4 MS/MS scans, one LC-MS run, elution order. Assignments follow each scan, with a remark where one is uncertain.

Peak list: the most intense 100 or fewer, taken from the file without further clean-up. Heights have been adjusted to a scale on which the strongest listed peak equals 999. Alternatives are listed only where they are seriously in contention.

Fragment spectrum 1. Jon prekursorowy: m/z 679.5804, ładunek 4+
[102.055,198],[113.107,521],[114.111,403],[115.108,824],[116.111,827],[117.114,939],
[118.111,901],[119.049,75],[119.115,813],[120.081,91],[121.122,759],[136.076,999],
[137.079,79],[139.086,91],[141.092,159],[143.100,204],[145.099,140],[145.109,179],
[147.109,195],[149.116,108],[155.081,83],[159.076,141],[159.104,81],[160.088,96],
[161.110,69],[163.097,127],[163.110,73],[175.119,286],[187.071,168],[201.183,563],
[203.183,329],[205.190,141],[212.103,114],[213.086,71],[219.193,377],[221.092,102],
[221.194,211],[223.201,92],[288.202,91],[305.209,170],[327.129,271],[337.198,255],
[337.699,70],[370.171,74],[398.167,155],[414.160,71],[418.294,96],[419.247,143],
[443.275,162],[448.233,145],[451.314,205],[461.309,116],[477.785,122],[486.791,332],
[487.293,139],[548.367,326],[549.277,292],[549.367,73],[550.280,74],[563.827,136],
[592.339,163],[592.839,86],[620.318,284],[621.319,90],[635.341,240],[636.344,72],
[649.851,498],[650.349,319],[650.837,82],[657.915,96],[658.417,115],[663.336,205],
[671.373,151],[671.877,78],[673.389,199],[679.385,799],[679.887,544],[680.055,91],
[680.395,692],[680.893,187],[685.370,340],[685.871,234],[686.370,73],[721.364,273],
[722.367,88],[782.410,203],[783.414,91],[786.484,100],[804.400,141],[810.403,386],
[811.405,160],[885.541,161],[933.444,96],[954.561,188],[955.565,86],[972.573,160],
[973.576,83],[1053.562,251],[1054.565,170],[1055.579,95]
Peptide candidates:
- [+304.2054]-RPDIVSPGGN[+0.9840]AYGEEM[+15.9949]TATC[+57.0215]LR (prob. 0.99)
Theoretical neutral mass: 2714.2947 Da; Explained intensity: 59%; Backbone bonds with an ion: 15 of 21; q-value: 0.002
Peak labels: 102.055 (imm E), 113.107 (tag reporter), 114.111 (tag reporter), 115.108 (tag reporter), 116.111 (tag reporter), 117.114 (tag reporter), 118.111 (tag reporter), 119.115 (tag reporter), 121.122 (tag reporter), 136.076 (imm Y), 137.079 (imm Y 13C), 175.119 (y1), 212.103 (internal PGG), 288.202 (y2), 305.209 (whole tag), 327.129 (internal PGGN[+0.9840]), 337.198 (b3++), 337.699 (b3++ 13C), 398.167 (internal PGGN[+0.9840]A), 443.275 (b5++), 448.233 (y3), 461.309 (b1), 477.785 (b6-H2O++), 486.791 (b6++), 487.293 (b6++ 13C), 549.277 (y4), 550.280 (y4 13C), 563.827 (b8++), 592.339 (b9++), 592.839 (b9++ 13C), 620.318 (y5), 621.319 (y5 13C), 649.851 (b10++), 650.349 (b10++ 13C), 673.389 (b3), 685.370 (b11++), 685.871 (b11++ 13C), 686.370 (b11++ 13C2), 721.364 (y6), 722.367 (y6 13C), 786.484 (b4), 804.400 (y7-CH4SO), 885.541 (b5), 933.444 (y8-CH4SO), 954.561 (b6-H2O), 955.565 (b6-H2O 13C), 972.573 (b6), 973.576 (b6 13C)

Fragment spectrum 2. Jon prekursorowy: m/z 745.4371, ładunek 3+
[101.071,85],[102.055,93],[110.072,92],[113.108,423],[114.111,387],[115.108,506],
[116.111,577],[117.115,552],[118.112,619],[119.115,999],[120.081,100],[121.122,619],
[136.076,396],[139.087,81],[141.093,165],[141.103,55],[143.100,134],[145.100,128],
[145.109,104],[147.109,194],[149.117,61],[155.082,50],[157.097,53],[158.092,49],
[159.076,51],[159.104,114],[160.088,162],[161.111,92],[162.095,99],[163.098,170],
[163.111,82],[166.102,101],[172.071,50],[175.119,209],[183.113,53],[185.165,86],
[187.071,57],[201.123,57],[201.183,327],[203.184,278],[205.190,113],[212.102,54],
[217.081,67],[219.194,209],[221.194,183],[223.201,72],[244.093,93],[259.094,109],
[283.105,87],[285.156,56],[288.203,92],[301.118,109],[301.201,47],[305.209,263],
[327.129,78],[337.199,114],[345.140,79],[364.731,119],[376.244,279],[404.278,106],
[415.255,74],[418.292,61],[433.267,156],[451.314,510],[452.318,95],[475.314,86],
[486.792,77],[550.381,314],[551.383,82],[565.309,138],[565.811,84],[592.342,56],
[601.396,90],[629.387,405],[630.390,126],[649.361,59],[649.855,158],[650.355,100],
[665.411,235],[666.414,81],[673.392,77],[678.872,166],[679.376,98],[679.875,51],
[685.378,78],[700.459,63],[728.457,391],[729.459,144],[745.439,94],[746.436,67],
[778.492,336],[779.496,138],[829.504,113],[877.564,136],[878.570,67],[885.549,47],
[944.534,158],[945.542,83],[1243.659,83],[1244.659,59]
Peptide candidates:
- [+304.2054]-AGPVVTDQGNLVIDVK[+304.2054] via the M+1 peak (prob. 0.99)
Theoretical neutral mass: 2232.2939 Da; Explained intensity: 58%; Backbone bonds with an ion: 12 of 15; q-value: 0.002
Peak labels: 101.071 (imm Q), 113.108 (tag reporter), 114.111 (tag reporter), 115.108 (tag reporter), 116.111 (tag reporter), 117.115 (tag reporter), 118.112 (tag reporter), 119.115 (tag reporter), 121.122 (tag reporter), 285.156 (internal GNL), 305.209 (whole tag), 327.129 (internal TDQ-H2O), 345.140 (internal TDQ), 376.244 (b1), 415.255 (b2-H2O), 433.267 (b2), 451.314 (y1), 452.318 (y1 13C), 550.381 (y2), 551.383 (y2 13C), 601.396 (a4), 629.387 (b4), 630.390 (b4 13C), 665.411 (y3), 666.414 (y3 13C), 700.459 (a5), 728.457 (b5), 729.459 (b5 13C), 778.492 (y4), 779.496 (y4 13C), 829.504 (b6), 877.564 (y5), 878.570 (y5 13C), 944.534 (b7), 945.542 (b7 13C), 1243.659 (b10), 1244.659 (b10 13C)

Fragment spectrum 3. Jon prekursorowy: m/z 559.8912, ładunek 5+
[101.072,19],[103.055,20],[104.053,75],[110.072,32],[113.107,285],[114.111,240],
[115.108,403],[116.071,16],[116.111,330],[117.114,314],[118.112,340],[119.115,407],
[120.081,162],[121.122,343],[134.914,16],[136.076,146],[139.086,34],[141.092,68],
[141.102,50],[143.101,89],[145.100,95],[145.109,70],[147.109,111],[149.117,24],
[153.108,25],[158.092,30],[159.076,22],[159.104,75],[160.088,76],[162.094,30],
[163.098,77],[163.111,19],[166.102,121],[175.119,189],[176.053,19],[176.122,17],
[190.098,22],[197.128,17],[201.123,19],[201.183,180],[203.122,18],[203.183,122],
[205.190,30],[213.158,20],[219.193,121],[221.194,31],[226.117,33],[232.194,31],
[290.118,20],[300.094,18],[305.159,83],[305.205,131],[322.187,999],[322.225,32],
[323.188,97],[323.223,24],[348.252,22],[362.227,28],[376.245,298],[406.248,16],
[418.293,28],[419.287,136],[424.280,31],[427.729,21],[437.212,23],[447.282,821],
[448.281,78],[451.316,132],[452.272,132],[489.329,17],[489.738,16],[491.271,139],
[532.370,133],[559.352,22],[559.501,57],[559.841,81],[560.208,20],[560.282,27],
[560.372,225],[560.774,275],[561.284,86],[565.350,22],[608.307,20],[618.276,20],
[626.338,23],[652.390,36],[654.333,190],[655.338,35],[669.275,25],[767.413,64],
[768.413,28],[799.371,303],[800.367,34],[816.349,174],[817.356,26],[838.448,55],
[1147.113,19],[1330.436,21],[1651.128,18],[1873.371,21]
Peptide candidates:
- [+304.2054]-GEYLSSSQLDALSAMVADSNK[+304.2054] via the M+1 peak (prob. 0.80)
- [+304.2054]-GEYLSSSQ[+0.9840]LDALSAMVADSNK[+304.2054] (prob. 0.10)
A deamidated peptide is hard to tell from a heavier isotope of the unmodified one.
Peak labels, assuming the first: 104.053 (imm M), 113.107 (tag reporter), 114.111 (tag reporter), 115.108 (tag reporter), 116.111 (tag reporter), 117.114 (tag reporter), 118.112 (tag reporter), 119.115 (tag reporter), 121.122 (tag reporter), 136.076 (imm Y), 362.227 (b1), 451.316 (y1), 491.271 (b2), 565.350 (y2), 626.338 (a3), 652.390 (y3), 654.333 (b3), 655.338 (b3 13C), 767.413 (b4), 768.413 (b4 13C), 838.448 (y5)

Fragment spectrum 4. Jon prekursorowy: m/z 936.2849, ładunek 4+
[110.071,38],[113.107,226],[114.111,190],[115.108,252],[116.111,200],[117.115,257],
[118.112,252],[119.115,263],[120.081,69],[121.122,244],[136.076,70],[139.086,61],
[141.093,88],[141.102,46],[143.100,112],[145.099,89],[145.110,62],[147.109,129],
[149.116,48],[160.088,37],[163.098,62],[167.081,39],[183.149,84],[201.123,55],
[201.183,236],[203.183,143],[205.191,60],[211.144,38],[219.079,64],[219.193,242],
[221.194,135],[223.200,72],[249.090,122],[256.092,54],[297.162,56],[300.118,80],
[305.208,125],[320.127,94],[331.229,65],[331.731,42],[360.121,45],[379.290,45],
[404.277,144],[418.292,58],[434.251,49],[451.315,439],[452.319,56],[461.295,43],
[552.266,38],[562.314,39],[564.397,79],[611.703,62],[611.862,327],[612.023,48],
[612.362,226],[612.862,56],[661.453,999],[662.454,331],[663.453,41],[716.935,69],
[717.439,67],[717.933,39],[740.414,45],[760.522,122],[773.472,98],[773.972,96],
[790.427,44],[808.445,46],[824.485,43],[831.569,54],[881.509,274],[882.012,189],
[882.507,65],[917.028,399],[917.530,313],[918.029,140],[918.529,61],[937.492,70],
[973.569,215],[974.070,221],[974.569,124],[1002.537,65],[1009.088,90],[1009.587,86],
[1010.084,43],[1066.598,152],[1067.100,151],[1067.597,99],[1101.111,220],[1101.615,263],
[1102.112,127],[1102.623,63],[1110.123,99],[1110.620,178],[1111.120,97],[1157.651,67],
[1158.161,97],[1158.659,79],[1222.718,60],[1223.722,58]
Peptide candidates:
- [+304.2054]-VGEEAK[+304.2054]PLLTDAIADSILSETM[+15.9949]AVPLK[+304.2054] via the M+2 peak (prob. 0.99)
Theoretical neutral mass: 3739.1097 Da; Explained intensity: 78%; Backbone bonds with an ion: 17 of 26; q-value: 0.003
Peak labels: 113.107 (tag reporter), 114.111 (tag reporter), 115.108 (tag reporter), 116.111 (tag reporter), 117.115 (tag reporter), 118.112 (tag reporter), 119.115 (tag reporter), 121.122 (tag reporter), 183.149 (internal PL-CO), 201.123 (internal SI), 211.144 (internal PL), 219.079 (internal M[+15.9949]A), 249.090 (internal TM[+15.9949]), 305.208 (whole tag), 320.127 (internal TM[+15.9949]A), 331.229 (y3++), 331.731 (y3++ 13C), 404.277 (b1), 451.315 (y1), 452.319 (y1 13C), 461.295 (b2), 564.397 (y2), 611.862 (b6++), 612.362 (b6++ 13C), 612.862 (b6++ 13C2), 661.453 (y3), 662.454 (y3 13C), 663.453 (y3 13C2), 716.935 (b8++), 717.439 (b8++ 13C), 760.522 (y4), 773.472 (b9++), 773.972 (b9++ 13C), 790.427 (b5), 831.569 (y5), 881.509 (b11++), 882.012 (b11++ 13C), 882.507 (b11++ 13C2), 917.028 (b12++), 917.530 (b12++ 13C), 918.029 (b12++ 13C2), 918.529 (b12++ 13C3), 973.569 (b13++), 974.070 (b13++ 13C), 974.569 (b13++ 13C2), 1009.088 (b14++), 1009.587 (b14++ 13C), 1010.084 (b14++ 13C2), 1066.598 (b15++), 1067.100 (b15++ 13C), 1067.597 (b15++ 13C2), 1101.111 (b16-H2O++), 1101.615 (b16-H2O++ 13C), 1102.112 (b16-H2O++ 13C2), 1102.623 (b16-H2O++ 13C3), 1110.123 (b16++), 1110.620 (b16++ 13C), 1111.120 (b16++ 13C2), 1157.651 (b17-H2O++), 1158.161 (b17-H2O++ 13C), 1158.659 (b17-H2O++ 13C2), 1222.718 (b6), 1223.722 (b6 13C)

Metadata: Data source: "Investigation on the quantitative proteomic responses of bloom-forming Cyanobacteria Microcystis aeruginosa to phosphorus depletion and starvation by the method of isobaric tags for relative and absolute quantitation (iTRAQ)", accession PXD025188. Material from Microcystis aeruginosa was analysed. The study asks how phosphorus limitation changes the proteome of the bloom-forming cyanobacterium Microcystis aeruginosa FACHB-905 and its microcystin production. Cultures were grown for 7 days at 5.4, 0.054 or 0 mg/L phosphorus, and biological replicates were combined in one 8-plex iTRAQ experiment. The runs are the 15 SCX fractions of that single labelled mixture. Experimental condition: strain: FACHB-905; material: cells; medium: BG-11 with varied phosphorus; time: 7 days; mixed conditions: phosphorus 5.4 mg/L (2 replicates), 0.054 mg/L (3 replicates), 0 mg/L (3 replicates); fraction: SCX fraction 9. The protease used was trypsin. Fragmentation by HCD; spectra measured on Q Exactive HF.